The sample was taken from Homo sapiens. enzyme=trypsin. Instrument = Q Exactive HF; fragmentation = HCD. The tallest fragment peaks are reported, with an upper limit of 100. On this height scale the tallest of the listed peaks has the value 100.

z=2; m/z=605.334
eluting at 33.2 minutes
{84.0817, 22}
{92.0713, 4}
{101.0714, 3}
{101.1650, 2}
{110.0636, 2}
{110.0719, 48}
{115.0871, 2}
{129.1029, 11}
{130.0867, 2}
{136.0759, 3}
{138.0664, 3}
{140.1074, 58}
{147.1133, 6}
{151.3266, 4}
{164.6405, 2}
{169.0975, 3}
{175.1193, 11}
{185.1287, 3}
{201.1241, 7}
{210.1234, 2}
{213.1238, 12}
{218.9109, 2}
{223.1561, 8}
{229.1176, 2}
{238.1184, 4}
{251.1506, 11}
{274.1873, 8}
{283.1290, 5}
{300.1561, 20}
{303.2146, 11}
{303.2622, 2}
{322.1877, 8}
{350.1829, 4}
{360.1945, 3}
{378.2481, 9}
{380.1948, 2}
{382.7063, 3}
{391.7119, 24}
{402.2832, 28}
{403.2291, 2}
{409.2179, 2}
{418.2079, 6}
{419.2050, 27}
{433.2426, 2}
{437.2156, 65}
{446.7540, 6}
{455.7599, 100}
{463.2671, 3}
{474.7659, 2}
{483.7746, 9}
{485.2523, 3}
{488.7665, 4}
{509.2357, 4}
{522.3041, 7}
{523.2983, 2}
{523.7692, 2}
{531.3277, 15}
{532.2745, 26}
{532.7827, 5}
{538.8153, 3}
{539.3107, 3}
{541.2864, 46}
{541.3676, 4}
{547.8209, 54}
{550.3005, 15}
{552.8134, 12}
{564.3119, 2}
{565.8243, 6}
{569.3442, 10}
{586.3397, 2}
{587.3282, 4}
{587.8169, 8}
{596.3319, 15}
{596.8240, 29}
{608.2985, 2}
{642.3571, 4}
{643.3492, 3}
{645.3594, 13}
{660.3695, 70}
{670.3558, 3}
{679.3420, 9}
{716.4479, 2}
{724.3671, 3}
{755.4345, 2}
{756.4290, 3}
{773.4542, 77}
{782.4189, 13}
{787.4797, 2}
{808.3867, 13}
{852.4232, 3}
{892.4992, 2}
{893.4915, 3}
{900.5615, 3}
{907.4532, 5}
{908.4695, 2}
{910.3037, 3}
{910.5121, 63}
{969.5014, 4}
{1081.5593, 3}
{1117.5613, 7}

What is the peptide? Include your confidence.
DK[+56.0262]HIEEVRK
Confidence: fairly confident, 90%

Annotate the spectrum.
y1 (147.1133), y2 (303.2146), y3 (402.2832), y4 (531.3277), y5 (660.3695), y6 (773.4542), y7 (910.5121), y7^2 (455.7599), y8^2 (547.8209), b2 (300.1561), b3 (437.2156), b4 (550.3005), b5 (679.3420), b6 (808.3867), b7 (907.4532), y1-18 (129.1029), y1-17 (130.0867), y5-18 (642.3571), y5-17 (643.3492), y6-17 (756.4290), y7-18 (892.4992), y7-17 (893.4915), y7-18^2 (446.7540), y8-18^2 (538.8153), y8-17^2 (539.3107), b2-17 (283.1290), b3-18 (419.2050), b8-17^2 (523.7692), a3 (409.2179), a4 (522.3041), prec-18^2 (596.3319), prec-17^2 (596.8240), int. EV-28 (201.1241), int. HI-28 (223.1561), int. EV (229.1176), int. HI (251.1506), int. K[+56.0262]H (322.1877), int. HIE (380.1948), int. HIEE (509.2357), int. K[+56.0262]HIE (564.3119), immonium K-17 (84.0817), immonium H (110.0719)

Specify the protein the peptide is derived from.
Stathmin (STMN1, P16949), residues 127 to 135.